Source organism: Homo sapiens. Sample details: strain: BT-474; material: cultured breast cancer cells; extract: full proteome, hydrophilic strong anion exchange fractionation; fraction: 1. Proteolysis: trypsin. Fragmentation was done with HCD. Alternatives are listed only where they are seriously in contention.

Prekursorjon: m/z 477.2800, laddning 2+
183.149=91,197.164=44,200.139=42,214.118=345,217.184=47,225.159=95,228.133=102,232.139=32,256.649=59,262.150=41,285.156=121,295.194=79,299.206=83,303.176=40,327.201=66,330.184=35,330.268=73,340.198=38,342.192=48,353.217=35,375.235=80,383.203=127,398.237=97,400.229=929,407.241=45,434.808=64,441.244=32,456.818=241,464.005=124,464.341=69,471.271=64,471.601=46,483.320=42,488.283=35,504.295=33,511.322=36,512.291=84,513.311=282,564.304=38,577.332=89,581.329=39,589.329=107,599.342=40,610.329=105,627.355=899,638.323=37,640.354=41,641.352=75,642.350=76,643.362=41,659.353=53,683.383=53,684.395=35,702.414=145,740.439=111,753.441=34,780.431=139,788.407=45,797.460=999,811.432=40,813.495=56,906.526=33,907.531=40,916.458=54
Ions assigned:
mz,ion
232.139,y2 +GR
303.176,y3 +A
400.229,y4 +P
513.311,y5 +L
627.355,y6 +N
740.439,y7 +L
797.460,y8 +G
214.118,b2 +[Carbamyl]-IG
327.201,b3 +L
441.244,b4 +N
383.203,y4-NH3
610.329,y6-NH3
780.431,y8-NH3
299.206,a3
200.139,LN-CO internal
228.133,LN internal
285.156,GLN internal
398.237,GLNL internal
Candidate sequences: {"[Carbamyl]-IGLNLPAGR": "70%", "[Carbamyl]-LGLNLPAGR": "30%"}
The I/L forms fit the peaks equally well.